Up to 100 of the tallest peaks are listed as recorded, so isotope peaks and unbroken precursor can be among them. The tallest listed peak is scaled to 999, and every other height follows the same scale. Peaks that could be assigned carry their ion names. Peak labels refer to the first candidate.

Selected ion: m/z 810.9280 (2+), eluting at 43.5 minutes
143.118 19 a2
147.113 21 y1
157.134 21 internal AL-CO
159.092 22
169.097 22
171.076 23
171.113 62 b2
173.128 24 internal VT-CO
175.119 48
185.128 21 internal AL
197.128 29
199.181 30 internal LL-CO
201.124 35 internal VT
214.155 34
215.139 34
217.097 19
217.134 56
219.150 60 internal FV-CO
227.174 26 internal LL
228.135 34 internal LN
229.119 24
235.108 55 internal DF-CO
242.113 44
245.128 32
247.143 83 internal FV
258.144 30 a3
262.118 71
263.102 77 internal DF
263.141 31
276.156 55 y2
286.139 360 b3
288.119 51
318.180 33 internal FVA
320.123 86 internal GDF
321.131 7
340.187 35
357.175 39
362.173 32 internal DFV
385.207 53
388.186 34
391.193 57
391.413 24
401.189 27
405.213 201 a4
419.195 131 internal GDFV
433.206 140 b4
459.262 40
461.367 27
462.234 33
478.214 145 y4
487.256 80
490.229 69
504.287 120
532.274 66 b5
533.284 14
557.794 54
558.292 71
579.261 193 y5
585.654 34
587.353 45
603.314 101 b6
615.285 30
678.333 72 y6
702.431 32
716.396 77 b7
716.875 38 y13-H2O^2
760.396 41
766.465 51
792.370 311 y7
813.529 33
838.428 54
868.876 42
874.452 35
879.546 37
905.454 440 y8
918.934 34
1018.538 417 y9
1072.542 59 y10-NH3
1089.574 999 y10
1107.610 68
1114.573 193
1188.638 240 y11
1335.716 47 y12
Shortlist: {"LGDFVALLNVTSDEK": "high, 99%"}
Chemical formula: C72H117N17O25; Mass error: +0.5 ppm; Matched intensity: 70%; Cleavages seen: 12 of 14; Precursor neutral mass: 1619.841 Da

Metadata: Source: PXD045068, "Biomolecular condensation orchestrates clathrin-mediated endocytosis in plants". The sample is from Arabidopsis thaliana. Sample details: strain: PSB-D; material: cell suspension culture. Protease: trypsin. Acquired on Q Exactive.